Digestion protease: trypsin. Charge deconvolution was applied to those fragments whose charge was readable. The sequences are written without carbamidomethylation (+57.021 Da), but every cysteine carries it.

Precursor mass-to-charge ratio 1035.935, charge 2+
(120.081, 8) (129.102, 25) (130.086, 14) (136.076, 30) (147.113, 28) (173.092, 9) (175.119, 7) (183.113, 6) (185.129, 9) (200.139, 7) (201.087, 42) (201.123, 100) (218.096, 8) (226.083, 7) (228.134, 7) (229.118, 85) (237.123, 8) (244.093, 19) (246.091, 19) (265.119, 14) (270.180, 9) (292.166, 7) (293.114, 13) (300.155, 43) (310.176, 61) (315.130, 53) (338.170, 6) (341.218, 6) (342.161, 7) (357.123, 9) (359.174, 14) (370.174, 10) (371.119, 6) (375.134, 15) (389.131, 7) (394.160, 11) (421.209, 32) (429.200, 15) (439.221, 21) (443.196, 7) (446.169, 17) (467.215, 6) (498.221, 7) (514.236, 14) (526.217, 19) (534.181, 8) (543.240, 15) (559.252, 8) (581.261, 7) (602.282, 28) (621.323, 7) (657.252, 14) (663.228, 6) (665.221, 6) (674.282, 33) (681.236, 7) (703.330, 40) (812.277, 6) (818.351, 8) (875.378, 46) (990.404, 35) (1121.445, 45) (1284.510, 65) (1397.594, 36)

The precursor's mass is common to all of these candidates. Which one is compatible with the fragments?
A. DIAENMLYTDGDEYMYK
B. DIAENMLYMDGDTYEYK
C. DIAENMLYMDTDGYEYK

Answer: B
Matched b and y fragment ions: 10 for A, 16 for B and 14 for C.

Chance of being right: 0.99
Ions assigned:
- 129.102: y1-H2O
- 130.086: y1-NH3
- 136.076: imm. Y
- 147.113: y1
- 173.092: int(AE-CO)
- 185.129: int(IA)
- 201.087: int(AE)
- 201.123: a2
- 218.096: int(NM-CO)
- 226.083: int(EN-H2O)
- 229.118: b2
- 237.123: int(TY-CO)
- 244.093: int(EN)
- 246.091: int(NM)
- 265.119: int(TY)
- 292.166: y2-H2O
- 293.114: int(YE)
- 300.155: b3
- 310.176: y2
- 315.130: int(AEN)
- 357.123: int(ENM-H2O)
- 359.174: int(NML)
- 375.134: int(ENM)
- 389.131: int(DGDT)
- 394.160: int(TYE)
- 421.209: y3-H2O
- 429.200: b4
- 439.221: y3
- 446.169: int(AENM)
- 526.217: b5-NH3
- 543.240: b5
- 602.282: y4
- 657.252: b6-NH3
- 674.282: b6
- 703.330: y5
- 818.351: y6
- 875.378: y7
- 990.404: y8
- 1121.445: y9
- 1284.510: y10
- 1397.594: y11